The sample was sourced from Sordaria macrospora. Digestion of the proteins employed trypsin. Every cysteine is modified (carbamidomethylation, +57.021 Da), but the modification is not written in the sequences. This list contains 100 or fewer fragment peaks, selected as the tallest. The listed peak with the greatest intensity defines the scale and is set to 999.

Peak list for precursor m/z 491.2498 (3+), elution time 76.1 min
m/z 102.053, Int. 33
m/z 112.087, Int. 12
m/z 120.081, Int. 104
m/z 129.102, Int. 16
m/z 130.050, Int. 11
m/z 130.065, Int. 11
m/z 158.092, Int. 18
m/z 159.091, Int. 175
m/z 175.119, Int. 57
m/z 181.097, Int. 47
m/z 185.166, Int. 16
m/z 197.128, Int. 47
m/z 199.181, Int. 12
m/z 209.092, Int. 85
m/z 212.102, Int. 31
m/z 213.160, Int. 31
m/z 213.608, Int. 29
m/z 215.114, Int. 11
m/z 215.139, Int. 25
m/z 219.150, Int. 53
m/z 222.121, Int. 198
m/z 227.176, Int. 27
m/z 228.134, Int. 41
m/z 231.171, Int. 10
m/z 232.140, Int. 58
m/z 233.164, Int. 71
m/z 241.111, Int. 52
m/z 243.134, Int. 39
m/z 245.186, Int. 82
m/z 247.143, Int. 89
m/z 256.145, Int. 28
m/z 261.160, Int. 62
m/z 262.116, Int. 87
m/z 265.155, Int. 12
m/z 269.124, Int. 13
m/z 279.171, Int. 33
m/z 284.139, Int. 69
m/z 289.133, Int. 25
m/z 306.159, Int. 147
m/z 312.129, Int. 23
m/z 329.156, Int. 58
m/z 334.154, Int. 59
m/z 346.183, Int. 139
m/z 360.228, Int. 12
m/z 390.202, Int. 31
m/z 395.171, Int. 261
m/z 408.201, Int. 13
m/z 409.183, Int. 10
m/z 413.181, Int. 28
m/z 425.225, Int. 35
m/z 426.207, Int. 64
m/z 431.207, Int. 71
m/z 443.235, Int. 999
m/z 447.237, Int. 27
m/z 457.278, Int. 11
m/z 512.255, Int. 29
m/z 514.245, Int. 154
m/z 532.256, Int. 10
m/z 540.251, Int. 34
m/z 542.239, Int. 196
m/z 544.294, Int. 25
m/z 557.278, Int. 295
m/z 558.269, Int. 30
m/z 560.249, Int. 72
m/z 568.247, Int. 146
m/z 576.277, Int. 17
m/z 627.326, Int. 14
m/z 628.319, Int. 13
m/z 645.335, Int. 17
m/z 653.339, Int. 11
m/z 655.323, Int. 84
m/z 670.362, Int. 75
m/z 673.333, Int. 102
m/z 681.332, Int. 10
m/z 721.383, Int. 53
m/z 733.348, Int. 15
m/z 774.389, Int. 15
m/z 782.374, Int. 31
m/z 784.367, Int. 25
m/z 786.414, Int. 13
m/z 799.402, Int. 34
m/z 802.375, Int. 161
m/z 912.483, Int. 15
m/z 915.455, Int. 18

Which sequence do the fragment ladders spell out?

The 3+ precursor at m/z 491.2498 corresponds to a neutral mass of 1470.728 Da.

From a start of water plus a proton (19.018), the y ions read from the C-terminal end:
y1 175.119: +156.101 = R
y2 232.140: +57.021 = G
y3 346.183: +114.043 = N
y4 443.235: +97.052 = P
y5 557.278: +114.043 = N
y6 670.362: +113.084 = L/I
y7 799.402: +129.040 = E
y8 912.483: +113.081 = L/I
The gap from the last y ion to the whole peptide (MH+) is 559.25, which corresponds to a gap of unknown composition

b ions read from the N-terminal end; the starting point is a proton (1.007):
b? 413.181: +412.174 = a gap of unknown composition
b? 560.249: +147.068 = F
b? 673.333: +113.084 = L/I
b? 802.375: +129.042 = E
b? 915.455: +113.080 = L/I

That gives <gap 412.174>FLELNPNGR; these steps do not settle the rest. Read L as L or I.

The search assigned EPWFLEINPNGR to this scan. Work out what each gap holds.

The gap of 412.174 is EPW, calculated 412.175.
The whole peptide comes to 1470.726 Da, against 1470.728 measured.

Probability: 99%
Explained peaks: 175.119 = y1 +R; 232.140 = y2 +G; 346.183 = y3 +N; 443.235 = y4 +P; 222.121 = y4²⁺; 557.278 = y5 +N; 670.362 = y6 +I; 799.402 = y7 +E; 912.483 = y8 +L; 413.181 = b3 +EPW; 560.249 = b4 +F; 673.333 = b5 +L; 802.375 = b6 +E; 915.455 = b7 +I; 158.092 = y1-NH3; 215.114 = y2-NH3; 329.156 = y3-NH3; 425.225 = y4-H2O; 426.207 = y4-NH3; 213.608 = y4-NH3²⁺; 540.251 = y5-NH3; 653.339 = y6-NH3; 782.374 = y7-NH3; 209.092 = b2-H2O; 395.171 = b3-H2O; 542.239 = b4-H2O; 655.323 = b5-H2O; 784.367 = b6-H2O; 102.053 = a1; 532.256 = a4; 645.335 = a5; 212.102 = internal NP; 215.139 = internal LE-CO; 228.134 = internal IN; 233.164 = internal FL-CO; 243.134 = internal LE; 256.145 = internal PW-CO; 261.160 = internal FL; 269.124 = internal PNG; 284.139 = internal PW; 306.159 = internal WF-CO; 334.154 = internal WF; 390.202 = internal FLE; 431.207 = internal PWF; 447.237 = internal WFL; 544.294 = internal PWFL; 576.277 = internal WFLE; 786.414 = internal PWFLEI; 112.087 = immonium R-NH3; 120.081 = immonium F; 159.091 = immonium W